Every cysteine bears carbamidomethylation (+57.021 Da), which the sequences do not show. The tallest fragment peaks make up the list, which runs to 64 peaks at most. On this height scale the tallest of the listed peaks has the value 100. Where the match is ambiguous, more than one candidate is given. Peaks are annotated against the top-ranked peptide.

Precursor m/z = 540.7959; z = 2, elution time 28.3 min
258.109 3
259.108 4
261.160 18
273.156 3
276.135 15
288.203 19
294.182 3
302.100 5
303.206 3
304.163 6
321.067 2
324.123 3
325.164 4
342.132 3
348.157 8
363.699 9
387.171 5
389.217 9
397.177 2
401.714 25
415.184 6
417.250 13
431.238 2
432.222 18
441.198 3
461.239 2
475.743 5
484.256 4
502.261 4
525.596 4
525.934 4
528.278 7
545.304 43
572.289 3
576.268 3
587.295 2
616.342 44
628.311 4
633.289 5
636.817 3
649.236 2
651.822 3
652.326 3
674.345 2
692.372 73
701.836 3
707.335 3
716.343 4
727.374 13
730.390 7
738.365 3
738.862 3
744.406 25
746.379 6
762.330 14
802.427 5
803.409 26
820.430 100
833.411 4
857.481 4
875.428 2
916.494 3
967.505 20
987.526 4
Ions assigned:
820.430,y6
692.372,y5
545.304,y4
803.409,y6-NH3
401.714,y6-H2O(2+)
967.505,y7
288.203,y2
261.160,b2
276.135,internal FQ
417.250,y3
389.217,b3
528.278,y4-NH3
802.427,y6-H2O
475.743,y7-NH3(2+)
484.256,y7(2+)
258.109,internal QE
273.156,y4(2+)
Putative IDs:
#1 LFQFQELR [firm]
PTMs: none
Molecular formula: C51H77N13O13
Calculated mass: 1079.5764 Da
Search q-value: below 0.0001
From protein: General secretory system II protein E, N-terminal domain protein (MXAN_2924, Q1D888)
Position in protein: 132-139
Protein's organism: Myxococcus xanthus
Measured neutral mass: 1079.577 Da
Further peaks fit a co-eluting peptide: FAELDGEIQALQER (3+), giving y2 304.163, b3 348.157, y3 432.222, b4 461.239, b5 576.268, y5 616.342, b6 633.289, b7 762.330, y7 857.481

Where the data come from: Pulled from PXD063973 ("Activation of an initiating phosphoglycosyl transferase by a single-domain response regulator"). Sample from Myxococcus xanthus DK 1622. The sample: strain: DK1622 background; material: cells. The proteins were cleaved with trypsin. Acquired on Orbitrap Exploris 480 with HCD.